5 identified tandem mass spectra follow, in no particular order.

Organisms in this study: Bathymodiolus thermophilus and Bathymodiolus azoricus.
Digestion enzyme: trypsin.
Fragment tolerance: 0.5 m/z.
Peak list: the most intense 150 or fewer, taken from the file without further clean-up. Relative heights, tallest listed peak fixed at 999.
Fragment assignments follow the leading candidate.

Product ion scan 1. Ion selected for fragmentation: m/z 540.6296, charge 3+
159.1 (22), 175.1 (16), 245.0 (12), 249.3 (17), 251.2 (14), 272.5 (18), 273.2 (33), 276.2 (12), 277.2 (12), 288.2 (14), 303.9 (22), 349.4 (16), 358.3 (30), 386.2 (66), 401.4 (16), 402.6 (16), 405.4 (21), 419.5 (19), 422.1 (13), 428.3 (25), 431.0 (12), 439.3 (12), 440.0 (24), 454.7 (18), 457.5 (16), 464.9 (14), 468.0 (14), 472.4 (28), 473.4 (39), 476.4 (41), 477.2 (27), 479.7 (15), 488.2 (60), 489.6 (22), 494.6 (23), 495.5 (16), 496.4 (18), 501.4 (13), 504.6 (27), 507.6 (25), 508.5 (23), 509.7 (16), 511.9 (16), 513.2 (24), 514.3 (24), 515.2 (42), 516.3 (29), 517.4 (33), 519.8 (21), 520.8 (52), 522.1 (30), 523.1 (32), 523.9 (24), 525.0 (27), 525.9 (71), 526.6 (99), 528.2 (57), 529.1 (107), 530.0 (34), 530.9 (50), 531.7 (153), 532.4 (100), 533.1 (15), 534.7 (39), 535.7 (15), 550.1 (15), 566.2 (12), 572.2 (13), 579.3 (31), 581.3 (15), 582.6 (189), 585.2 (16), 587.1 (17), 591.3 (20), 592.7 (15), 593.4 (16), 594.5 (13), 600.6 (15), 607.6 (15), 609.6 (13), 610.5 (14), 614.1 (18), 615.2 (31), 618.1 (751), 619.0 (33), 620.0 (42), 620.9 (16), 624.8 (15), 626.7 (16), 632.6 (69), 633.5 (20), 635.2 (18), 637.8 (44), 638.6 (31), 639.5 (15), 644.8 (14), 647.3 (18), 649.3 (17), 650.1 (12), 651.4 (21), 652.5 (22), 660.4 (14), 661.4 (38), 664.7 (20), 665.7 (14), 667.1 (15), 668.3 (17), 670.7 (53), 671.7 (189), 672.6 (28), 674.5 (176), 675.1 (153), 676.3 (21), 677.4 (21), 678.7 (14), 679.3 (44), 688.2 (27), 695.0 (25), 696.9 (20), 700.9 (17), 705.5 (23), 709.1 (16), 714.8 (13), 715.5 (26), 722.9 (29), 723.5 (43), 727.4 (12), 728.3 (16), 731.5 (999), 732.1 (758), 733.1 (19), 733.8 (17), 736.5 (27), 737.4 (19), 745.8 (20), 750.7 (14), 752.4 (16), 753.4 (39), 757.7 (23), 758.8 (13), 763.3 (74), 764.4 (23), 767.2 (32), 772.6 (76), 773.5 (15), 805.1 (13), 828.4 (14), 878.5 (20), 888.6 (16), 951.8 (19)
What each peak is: y10++ (582.6); y11++ +A (618.1); y12++ +I (674.5); y13++ +N (731.5); b2+ +SA (159.1); b3+ +N (273.2); b4+ +I (386.2)
Suggested sequence: SANIALVLYADGERK - 99%
Molecular formula: C71H118N20O23; Error: -0.6 ppm; Precursor neutral mass: 1618.867 Da

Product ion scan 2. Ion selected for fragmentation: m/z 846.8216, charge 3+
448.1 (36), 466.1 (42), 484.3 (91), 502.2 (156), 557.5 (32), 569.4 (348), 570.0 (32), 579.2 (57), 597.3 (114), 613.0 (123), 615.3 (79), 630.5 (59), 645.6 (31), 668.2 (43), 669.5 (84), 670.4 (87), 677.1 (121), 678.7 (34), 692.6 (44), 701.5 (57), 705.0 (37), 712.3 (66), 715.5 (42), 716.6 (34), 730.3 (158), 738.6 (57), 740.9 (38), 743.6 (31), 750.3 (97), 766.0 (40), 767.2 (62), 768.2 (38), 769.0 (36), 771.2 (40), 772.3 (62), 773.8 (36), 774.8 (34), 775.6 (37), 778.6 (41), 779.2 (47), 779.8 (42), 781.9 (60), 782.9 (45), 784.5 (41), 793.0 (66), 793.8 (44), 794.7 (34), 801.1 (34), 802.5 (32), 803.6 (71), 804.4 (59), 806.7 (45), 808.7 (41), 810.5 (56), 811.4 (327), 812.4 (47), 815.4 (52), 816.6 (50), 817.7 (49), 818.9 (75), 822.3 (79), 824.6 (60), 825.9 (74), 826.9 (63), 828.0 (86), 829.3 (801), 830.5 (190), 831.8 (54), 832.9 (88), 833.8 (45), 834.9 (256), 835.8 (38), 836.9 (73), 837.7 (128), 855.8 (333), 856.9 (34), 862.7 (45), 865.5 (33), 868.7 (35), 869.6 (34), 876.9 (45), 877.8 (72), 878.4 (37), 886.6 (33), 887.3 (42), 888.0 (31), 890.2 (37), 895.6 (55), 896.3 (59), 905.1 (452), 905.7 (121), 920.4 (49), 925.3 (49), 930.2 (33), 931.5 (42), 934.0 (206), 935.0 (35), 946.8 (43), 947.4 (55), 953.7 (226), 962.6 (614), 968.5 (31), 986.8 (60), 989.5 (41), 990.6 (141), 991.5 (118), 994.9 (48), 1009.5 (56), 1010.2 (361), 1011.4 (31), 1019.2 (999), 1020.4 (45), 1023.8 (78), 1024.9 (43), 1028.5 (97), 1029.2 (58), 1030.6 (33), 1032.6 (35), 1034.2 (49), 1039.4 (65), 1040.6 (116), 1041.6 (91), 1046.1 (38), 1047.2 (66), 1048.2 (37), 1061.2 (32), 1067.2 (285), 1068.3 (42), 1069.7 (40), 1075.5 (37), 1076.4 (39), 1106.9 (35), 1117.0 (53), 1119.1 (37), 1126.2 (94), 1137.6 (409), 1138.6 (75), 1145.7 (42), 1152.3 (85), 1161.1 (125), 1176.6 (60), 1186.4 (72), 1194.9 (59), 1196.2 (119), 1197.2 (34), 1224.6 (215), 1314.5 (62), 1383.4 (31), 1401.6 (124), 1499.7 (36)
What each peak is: y10+ (1040.6); y11+ +P (1137.6); y11++ (569.4); y12+ +S (1224.6); y12++ (613.0); y13++ +Q (677.1); y14+ +F (1499.7); y16++ +PL (855.8); y17++ +V (905.1); y18++ +D (962.6); y19++ +L (1019.2); y21++ +TI (1126.2); b5+ (502.2); b6+ +L (615.3); b7+ +D (730.3); b8+ +V (829.3); b13+ (1401.6); b22++ (1161.1); b5-H2O+ (484.3); b6-H2O+ (597.3); b7-H2O+ (712.3); b8-H2O+ (811.4); b22-H2O++ (1152.3); y14++ or b14++ (750.3); y10+ M+1 (1041.6); y11+ M+1 (1138.6)
Suggested sequence: SVTTILDVPLFQSPPLSLIDLAAK - 99%
Molecular formula: C118H196N26O35; Error: +2.9 ppm; Precursor neutral mass: 2537.443 Da

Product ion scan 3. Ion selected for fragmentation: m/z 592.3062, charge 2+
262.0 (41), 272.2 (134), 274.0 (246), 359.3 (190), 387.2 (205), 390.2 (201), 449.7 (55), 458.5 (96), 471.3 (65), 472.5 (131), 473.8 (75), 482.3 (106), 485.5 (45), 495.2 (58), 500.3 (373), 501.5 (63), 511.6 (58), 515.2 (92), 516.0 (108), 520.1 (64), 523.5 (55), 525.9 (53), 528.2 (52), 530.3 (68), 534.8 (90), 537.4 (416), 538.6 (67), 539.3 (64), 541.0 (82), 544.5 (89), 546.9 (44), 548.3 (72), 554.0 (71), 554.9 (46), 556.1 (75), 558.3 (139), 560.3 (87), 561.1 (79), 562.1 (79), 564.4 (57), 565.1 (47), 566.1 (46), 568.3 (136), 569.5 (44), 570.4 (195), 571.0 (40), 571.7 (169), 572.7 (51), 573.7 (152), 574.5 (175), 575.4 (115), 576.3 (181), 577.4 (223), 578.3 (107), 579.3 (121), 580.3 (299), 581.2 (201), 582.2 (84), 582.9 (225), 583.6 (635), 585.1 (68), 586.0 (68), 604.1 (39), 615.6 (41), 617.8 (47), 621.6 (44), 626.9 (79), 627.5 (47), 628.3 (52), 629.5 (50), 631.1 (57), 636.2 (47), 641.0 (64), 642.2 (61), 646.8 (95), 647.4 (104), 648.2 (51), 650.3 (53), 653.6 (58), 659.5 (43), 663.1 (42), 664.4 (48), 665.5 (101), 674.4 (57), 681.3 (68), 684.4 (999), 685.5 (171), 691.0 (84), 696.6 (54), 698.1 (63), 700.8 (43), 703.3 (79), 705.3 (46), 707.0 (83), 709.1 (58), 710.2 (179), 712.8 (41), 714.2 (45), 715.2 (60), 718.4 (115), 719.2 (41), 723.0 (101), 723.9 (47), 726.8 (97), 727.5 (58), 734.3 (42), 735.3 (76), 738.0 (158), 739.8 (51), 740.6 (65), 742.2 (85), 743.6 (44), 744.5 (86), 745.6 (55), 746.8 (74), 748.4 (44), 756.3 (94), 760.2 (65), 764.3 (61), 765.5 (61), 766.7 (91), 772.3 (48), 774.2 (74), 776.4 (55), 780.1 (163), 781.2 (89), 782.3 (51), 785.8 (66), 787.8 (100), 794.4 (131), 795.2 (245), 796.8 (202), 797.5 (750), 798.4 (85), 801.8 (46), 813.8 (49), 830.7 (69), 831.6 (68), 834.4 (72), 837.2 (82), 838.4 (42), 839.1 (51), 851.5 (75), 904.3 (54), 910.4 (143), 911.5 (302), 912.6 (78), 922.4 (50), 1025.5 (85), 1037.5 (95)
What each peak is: y4+ (390.2); y5+ +F (537.4); y6+ +F (684.4); y7+ +I (797.5); y8+ +I (910.4); y9+ +D (1025.5); b3+ +TGD (274.0); b4+ +I (387.2); b5+ +I (500.3); b6+ +F (647.4); b7+ +F (794.4); b8+ +G (851.5); b9+ +A (922.4); b10+ +D (1037.5); b5-H2O+ (482.3); b7-H2O+ (776.4); a4+ (359.3); precursor-H2O++ (583.6); b5+ M+1 (501.5); b6+ M+1 (648.2); y6+ M+1 (685.5); y7+ M+1 (798.4)
Suggested sequence: TGDIIFFGADK - 99%
Molecular formula: C55H82N12O17; Error: +4.9 ppm; Precursor neutral mass: 1182.598 Da

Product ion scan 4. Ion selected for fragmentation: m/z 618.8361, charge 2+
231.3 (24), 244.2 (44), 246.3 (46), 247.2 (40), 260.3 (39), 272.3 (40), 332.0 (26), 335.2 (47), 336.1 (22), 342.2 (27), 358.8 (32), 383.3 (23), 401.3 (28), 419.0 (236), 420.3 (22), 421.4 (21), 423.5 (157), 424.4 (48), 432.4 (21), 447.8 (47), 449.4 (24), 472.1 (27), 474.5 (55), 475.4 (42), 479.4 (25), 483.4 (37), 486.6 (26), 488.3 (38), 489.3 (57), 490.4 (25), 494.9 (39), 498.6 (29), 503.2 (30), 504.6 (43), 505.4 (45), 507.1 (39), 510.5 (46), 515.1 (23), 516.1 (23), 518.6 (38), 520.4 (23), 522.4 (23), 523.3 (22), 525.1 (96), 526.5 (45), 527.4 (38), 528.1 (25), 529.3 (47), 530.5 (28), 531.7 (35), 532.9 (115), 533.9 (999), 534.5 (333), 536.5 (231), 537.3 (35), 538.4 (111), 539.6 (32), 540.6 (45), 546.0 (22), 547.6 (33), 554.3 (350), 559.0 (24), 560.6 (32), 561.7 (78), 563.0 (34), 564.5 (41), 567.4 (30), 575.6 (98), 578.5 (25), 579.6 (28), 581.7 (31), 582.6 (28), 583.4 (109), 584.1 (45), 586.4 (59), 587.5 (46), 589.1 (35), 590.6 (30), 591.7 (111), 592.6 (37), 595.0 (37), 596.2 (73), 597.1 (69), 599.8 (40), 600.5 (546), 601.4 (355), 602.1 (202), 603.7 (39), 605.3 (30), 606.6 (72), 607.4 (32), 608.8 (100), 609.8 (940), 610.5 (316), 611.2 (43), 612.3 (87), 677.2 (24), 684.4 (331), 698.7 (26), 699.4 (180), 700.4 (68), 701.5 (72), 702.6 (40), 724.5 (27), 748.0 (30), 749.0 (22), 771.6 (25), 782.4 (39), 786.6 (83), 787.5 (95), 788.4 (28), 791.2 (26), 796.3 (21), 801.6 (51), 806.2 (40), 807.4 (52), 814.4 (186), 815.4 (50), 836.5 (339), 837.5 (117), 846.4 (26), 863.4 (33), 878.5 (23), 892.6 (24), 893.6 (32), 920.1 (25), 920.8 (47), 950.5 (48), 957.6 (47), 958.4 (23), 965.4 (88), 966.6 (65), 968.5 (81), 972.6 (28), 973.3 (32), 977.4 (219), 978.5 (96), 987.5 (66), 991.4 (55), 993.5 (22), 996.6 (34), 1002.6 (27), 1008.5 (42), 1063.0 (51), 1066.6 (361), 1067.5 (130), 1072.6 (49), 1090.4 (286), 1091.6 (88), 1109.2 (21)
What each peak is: y2+ +IK (260.3); y3+ +Y (423.5); y4+ +L (536.5); y5+ +Y (699.4); y6+ +H (836.5); y6++ (419.0); y7+ +E (965.4); y8+ +T (1066.6); y8++ (533.9); y9++ +V (583.4); b3+ +AVT (272.3); b4+ +E (401.3); b5+ +H (538.4); b7+ +YL (814.4); b8+ +Y (977.4); b9+ +I (1090.4); a3+ (244.2); precursor-H2O++ (609.8); y3+ M+1 (424.4); y4+ M+1 (537.3); b5+ M+1 (539.6); y5+ M+1 (700.4); b7+ M+1 (815.4); y6+ M+1 (837.5); y7+ M+1 (966.6); b8+ M+1 (978.5); y8+ M+1 (1067.5); b9+ M+1 (1091.6)
Suggested sequence: AVTEHYLYIK - 99%
Molecular formula: C59H89N13O16; Error: +2.1 ppm; Precursor neutral mass: 1235.658 Da

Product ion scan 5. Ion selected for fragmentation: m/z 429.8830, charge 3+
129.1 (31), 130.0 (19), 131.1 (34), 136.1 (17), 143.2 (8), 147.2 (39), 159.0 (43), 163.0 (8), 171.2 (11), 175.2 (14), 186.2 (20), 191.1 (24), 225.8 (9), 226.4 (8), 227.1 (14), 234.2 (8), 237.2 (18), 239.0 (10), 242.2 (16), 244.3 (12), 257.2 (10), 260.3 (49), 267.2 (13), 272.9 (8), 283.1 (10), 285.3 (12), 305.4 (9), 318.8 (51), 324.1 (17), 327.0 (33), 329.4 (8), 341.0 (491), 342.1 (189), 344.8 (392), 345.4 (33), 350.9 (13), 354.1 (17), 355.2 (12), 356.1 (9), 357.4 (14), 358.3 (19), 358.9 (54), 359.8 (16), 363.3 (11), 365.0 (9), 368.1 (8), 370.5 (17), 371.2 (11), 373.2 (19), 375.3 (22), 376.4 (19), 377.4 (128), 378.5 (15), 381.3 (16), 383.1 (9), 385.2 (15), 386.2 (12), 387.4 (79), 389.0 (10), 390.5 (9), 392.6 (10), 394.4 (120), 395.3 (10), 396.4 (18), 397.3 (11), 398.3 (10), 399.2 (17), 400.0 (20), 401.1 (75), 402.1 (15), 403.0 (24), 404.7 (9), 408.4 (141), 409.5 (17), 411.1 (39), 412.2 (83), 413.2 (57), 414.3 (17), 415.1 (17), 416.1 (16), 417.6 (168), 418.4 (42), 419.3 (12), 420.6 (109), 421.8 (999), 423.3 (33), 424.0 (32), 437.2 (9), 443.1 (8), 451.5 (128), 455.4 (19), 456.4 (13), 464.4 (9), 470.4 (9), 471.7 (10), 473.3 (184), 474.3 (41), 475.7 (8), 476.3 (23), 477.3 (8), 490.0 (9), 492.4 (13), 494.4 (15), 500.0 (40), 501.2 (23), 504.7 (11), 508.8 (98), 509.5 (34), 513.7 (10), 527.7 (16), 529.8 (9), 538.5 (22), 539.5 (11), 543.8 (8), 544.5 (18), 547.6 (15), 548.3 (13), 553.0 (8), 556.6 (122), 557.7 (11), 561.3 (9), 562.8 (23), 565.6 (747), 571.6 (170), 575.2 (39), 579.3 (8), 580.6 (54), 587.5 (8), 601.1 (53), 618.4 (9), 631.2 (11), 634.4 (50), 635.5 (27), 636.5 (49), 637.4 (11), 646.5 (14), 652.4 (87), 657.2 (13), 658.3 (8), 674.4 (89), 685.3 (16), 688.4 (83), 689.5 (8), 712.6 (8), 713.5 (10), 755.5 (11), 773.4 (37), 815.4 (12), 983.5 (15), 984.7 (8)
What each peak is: y1+ +K (147.2); y4+ +PND (473.3); y5+ +Y (636.5); y5++ (318.8); y6+ +H (773.4); y7++ +K (451.5); y8++ +D (508.8); y9++ +I (565.6); y9+++ (377.4); y10++ +A (601.1); b2+ +SA (159.0); b6+ (652.4); b6++ (327.0); b7++ +Y (408.4); b10++ +PND (571.6); y1-H2O+ (129.1); b6-H2O+ (634.4); a2+ (131.1); y9-H2O++ or y9-NH3++ (556.6); y4+ M+1 (474.3); b6-H2O+ M+1 (635.5); y5+ M+1 (637.4)
Suggested sequence: SAIDKHYPNDK - 99%
Molecular formula: C56H86N16O19; Error: +1.3 ppm; Precursor neutral mass: 1286.627 Da